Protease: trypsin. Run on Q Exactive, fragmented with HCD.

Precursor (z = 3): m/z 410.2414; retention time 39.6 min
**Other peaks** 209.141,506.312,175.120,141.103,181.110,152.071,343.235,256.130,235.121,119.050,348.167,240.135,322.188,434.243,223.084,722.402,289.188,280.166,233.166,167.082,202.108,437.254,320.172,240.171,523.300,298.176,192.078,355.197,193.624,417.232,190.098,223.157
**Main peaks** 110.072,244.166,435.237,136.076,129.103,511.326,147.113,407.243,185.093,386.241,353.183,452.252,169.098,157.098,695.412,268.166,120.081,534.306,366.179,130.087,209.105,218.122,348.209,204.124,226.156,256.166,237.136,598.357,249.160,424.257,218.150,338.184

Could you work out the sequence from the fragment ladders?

The precursor at m/z 410.2414 with charge 3+ has a neutral mass of 1227.702 Da.

Reading the y ions from the C-terminus, with water plus a proton (19.018) as the start:
y1 147.113: +128.095 = K
y2 244.166: +97.053 = P
y3 343.235: +99.069 = V
y5 511.326: +168.091 = possibly A + P (order not shown)
y6 598.357: +87.031 = S
y7 695.412: +97.055 = P
Gap between the last y ion and the whole peptide (MH+): 533.30 = a stretch of undetermined residues

b series, reading in from the N-terminus, initial value a proton (1.007):
b2 185.093: +184.086 = possibly P + S (order not shown)
b3 298.176: +113.083 = L/I
b4 435.237: +137.061 = H
b5 534.306: +99.069 = V

From these steps alone: (184.086 Da)LHVPS(168.091 Da)VPK. Read L as L or I.

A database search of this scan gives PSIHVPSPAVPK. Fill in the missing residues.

Gap 184.086 -> PS (184.085)
Gap 168.091 -> PA (168.090)
Whole peptide: calculated 1227.698 Da, measured 1227.702.

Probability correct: 99%
Fragment ions: 110.072 immonium H; 129.103 y1-H2O; 130.087 y1-NH3; 141.103 int. PA-CO; 147.113 y1; 157.098 a2; 167.082 b2-H2O; 169.098 int. PA; 185.093 b2; 209.141 int. HV-CO; 218.122 b4(2+); 226.156 y2-H2O; 237.136 int. HV; 244.166 y2; 256.130 int. SPA; 256.166 y5(2+); 268.166 int. PAV; 280.166 b3-H2O; 298.176 b3; 320.172 int. SIH-H2O; 338.184 int. SIH; 343.235 y3; 348.209 y7(2+); 353.183 int. PSPA; 355.197 int. SPAV; 407.243 a4; 435.237 b4; 437.254 int. SIHV; 452.252 int. PSPAV; 506.312 a5; 511.326 y5; 534.306 b5; 598.357 y6; 695.412 y7